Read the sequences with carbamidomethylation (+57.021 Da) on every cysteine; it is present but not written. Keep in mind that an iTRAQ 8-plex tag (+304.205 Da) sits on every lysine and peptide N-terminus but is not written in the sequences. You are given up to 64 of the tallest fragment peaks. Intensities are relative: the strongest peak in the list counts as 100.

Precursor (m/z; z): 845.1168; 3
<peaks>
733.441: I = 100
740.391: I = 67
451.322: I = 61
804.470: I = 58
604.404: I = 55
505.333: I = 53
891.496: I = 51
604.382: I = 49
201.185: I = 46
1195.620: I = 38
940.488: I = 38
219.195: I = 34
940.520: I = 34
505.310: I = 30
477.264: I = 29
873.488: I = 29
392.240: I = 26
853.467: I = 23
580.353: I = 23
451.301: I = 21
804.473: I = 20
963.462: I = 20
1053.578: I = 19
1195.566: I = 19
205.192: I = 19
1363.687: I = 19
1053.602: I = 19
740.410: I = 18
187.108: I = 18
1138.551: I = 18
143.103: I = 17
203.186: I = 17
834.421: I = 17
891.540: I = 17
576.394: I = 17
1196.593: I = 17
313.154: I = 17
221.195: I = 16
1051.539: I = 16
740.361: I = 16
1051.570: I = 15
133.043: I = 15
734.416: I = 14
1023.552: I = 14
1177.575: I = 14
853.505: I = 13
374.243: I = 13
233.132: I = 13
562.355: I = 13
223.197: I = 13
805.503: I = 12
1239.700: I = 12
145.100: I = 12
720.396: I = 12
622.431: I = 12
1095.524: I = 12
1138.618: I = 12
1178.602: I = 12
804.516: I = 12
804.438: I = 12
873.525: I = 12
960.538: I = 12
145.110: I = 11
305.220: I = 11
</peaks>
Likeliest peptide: SLVEASCSGVSVLSLCEK (confidence 99%)
PTMs: only the fixed ones; Monoisotopic mass: 2532.3389 Da; Precursor mass error: -4.1 ppm; Matched intensity: 46%; Bonds covered: 15 of 17; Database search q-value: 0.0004; Protein: Peptidase M24 domain-containing protein (PA2G4, A0ABI7ZN17); Protein's organism: Felis catus; Precursor neutral mass: 2532.329 Da; Residues the ladder does not order: G9-V10, S11-V12
Labelled peaks: 133.043 imm. C(cam) | 187.108 int VS | 392.240 b1 | 451.322 y1 | 505.333 b2 | 562.355 y2-18 | 576.394 a3 | 580.353 y2 | 604.404 b3 | 733.441 b4 | 740.391 y3 | 804.473 b5 | 853.467 y4 | 873.488 b6-18 | 891.496 b6 | 940.520 y5 | 1051.539 b7 | 1053.602 y6 | 1138.551 b8 | 1177.575 b9-18 | 1239.700 y8 | 1363.687 b11-18

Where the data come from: Species sampled: Felis catus. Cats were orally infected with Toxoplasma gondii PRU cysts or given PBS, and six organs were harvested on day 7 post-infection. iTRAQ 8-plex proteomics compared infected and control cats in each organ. Enzyme: trypsin. Measured on TripleTOF 5600.